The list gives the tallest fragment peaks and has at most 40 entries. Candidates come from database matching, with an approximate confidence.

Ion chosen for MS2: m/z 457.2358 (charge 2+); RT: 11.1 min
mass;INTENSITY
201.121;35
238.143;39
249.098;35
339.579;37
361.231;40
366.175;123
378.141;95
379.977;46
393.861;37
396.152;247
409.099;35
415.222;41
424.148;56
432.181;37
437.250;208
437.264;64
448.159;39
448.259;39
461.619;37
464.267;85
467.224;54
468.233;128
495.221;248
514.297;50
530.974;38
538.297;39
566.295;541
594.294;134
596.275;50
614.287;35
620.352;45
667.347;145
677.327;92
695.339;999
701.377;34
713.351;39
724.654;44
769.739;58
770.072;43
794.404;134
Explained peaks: 614.287 (y5), 713.351 (y6), 201.121 (b2), 437.250 (b4), 566.295 (b5), 695.339 (b6), 794.404 (b7), 596.275 (y5-H2O), 677.327 (b6-H2O), 538.297 (a5), 667.347 (a6), 378.141 (int HEE-H2O), 396.152 (int HEE), 495.221 (int VHEE)
Match: SIVHEEVT
Assignment confidence: firm, 99%
Chemical formula: C39H64N10O15 | Calculated mass: 912.4553 Da | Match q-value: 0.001 | Protein's organism: Mus musculus | Precursor neutral mass: 912.457 Da | Residues whose order the peaks leave open: S1-I2

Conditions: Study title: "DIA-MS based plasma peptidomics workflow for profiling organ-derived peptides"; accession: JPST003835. Derived from Mus musculus. Sample details: material: muscle; extract: endogenous peptide extract. No protease was added before measurement. The data come from timsTOF HT.